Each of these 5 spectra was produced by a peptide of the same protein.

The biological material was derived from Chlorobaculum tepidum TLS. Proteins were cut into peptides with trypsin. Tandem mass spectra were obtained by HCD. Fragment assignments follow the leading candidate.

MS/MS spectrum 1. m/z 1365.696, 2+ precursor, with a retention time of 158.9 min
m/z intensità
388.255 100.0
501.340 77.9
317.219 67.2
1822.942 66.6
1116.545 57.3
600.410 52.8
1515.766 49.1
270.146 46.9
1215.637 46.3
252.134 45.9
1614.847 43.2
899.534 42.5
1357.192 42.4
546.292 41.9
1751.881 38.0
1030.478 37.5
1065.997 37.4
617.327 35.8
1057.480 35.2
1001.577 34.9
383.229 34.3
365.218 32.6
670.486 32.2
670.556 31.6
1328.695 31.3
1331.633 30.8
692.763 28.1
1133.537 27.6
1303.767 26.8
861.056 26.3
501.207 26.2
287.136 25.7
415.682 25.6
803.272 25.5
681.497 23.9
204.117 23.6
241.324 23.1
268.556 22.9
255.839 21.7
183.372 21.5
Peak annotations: 317.219 is y3, 388.255 is y4, 501.340 is y5, 600.410 is y6, 899.534 is y9, 1215.637 is y12, 1614.847 is y16, 1822.942 is y18, 270.146 is b3, 383.229 is b4, 546.292 is b5, 617.327 is b6, 1116.545 is b10, 1331.633 is b12, 1515.766 is b14, 1030.478 is b19++, 1065.997 is b20++, 252.134 is b3-H2O, 365.218 is b4-H2O, 1057.480 is b20-NH3++, 1357.192 is precursor-NH3++, 287.136 is internal NTA
Plausible peptides:
1. PATLYAQYAHNTALNSDNNAVLAGLK - 99%

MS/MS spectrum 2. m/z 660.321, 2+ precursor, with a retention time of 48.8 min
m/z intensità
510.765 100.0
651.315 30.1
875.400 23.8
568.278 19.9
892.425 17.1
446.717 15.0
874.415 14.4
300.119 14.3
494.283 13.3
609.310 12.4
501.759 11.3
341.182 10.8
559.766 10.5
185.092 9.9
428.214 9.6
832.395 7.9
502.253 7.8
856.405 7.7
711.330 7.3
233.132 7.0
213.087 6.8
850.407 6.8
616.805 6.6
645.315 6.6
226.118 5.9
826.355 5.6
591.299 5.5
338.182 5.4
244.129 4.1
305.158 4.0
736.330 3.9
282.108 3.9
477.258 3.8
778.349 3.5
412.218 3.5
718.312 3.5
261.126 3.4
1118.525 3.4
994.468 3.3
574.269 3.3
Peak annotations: 338.182 is y2, 494.283 is y3, 609.310 is y4, 892.425 is y7, 446.717 is y7++, 510.765 is y8++, 568.278 is y9++, 616.805 is y10++, 185.092 is b2, 300.119 is b3, 428.214 is b4, 711.330 is b7, 826.355 is b8, 477.258 is y3-NH3, 591.299 is y4-H2O, 778.349 is y6-NH3, 874.415 is y7-H2O, 875.400 is y7-NH3, 501.759 is y8-H2O++, 502.253 is y8-NH3++, 1118.525 is y9-NH3, 559.766 is y9-NH3++, 282.108 is b3-H2O, 651.315 is precursor-H2O++, 213.087 is internal PD, 244.129 is internal DK, 341.182 is internal PDK, 412.218 is internal DKPA, 718.312 is internal PADDRY
Plausible peptides:
1. SPDKPADDRYR - 99%

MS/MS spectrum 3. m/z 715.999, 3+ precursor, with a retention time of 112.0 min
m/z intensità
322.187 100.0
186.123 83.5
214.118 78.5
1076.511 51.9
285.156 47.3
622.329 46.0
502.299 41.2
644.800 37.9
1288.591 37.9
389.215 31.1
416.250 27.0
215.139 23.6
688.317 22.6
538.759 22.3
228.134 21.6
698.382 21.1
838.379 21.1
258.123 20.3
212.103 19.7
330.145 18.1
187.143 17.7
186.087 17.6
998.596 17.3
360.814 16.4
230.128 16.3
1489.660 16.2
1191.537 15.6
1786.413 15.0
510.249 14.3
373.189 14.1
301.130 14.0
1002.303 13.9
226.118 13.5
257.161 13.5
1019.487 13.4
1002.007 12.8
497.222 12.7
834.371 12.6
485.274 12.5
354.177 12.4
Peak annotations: 322.187 is y2, 622.329 is y5, 1019.487 is y9, 510.249 is y9++, 1076.511 is y10, 538.759 is y10++, 1191.537 is y11, 1288.591 is y12, 644.800 is y12++, 688.317 is y13++, 1489.660 is y14, 838.379 is y15++, 214.118 is b2, 285.156 is b3, 834.371 is y7-NH3, 186.123 is a2, 257.161 is a3, 186.087 is internal AN, 226.118 is internal GPA, 230.128 is internal AW-CO, 258.123 is internal AW, 301.130 is internal WN
Plausible peptides:
1. NVAWWNSPN[Deamidated]GPANDGKDFR - 99%

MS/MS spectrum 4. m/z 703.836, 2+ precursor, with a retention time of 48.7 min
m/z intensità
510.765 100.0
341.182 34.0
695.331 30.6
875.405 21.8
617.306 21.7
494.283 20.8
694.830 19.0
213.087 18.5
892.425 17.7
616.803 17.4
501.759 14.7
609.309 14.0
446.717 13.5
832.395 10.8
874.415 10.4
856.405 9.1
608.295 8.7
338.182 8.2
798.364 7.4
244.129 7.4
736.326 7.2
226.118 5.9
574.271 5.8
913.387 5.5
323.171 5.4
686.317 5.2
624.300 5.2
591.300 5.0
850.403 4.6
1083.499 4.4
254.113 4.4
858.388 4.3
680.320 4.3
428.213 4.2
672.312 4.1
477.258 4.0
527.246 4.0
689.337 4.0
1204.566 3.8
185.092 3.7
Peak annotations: 338.182 is y2, 494.283 is y3, 609.309 is y4, 892.425 is y7, 446.717 is y7++, 510.765 is y8++, 616.803 is y10++, 798.364 is b8, 913.387 is b9, 477.258 is y3-NH3, 591.300 is y4-H2O, 874.415 is y7-H2O, 875.405 is y7-NH3, 501.759 is y8-H2O++, 608.295 is y10-NH3++, 254.113 is b3-H2O, 244.129 is a3, 694.830 is precursor-H2O++, 185.092 is internal SP, 213.087 is internal PD, 341.182 is internal PDK, 428.213 is internal SPDK, 624.300 is internal PDKPAD, 617.306 is y10++ iso1, 695.331 is precursor-H2O++ iso1
Plausible peptides:
1. SSPDKPADDRYR - 99%

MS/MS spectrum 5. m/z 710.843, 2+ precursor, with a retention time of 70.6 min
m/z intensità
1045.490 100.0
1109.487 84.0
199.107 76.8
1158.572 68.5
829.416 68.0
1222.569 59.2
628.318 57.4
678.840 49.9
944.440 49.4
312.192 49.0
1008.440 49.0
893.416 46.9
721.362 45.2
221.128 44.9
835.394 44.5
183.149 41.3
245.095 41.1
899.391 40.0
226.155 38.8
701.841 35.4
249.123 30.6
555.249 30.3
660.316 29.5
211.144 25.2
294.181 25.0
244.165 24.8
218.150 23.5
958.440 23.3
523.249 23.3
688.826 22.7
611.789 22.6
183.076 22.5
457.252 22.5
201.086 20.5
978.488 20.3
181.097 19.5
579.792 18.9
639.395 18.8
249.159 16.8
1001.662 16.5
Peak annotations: 721.362 is y6, 893.416 is y8, 1008.440 is y9, 1109.487 is y10, 555.249 is y10++, 1222.569 is y11, 611.789 is y11++, 660.316 is y12++, 199.107 is b2, 312.192 is b3, 829.416 is y8-CH4SO, 944.440 is y9-CH4SO, 1045.490 is y10-CH4SO, 523.249 is y10-CH4SO++, 1158.572 is y11-CH4SO, 579.792 is y11-CH4SO++, 628.318 is y12-CH4SO++, 181.097 is b2-H2O, 294.181 is b3-H2O, 678.840 is precursor-CH4SO++
Plausible peptides:
1. TPLTDGDRPM[Oxidation]SSK - 98%

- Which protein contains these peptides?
  Porin domain-containing protein (CT0893, Q8KE01).

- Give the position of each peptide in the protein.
  SSPDKPADDRYR (66-77), SPDKPADDRYR (67-77), NVAWWNSPNGPANDGKDFR (236-254), PATLYAQYAHNTALNSDNNAVLAGLK (271-296), TPLTDGDRPMSSK (321-333).

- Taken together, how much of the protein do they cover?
  18% coverage, from 70 of 388 residues.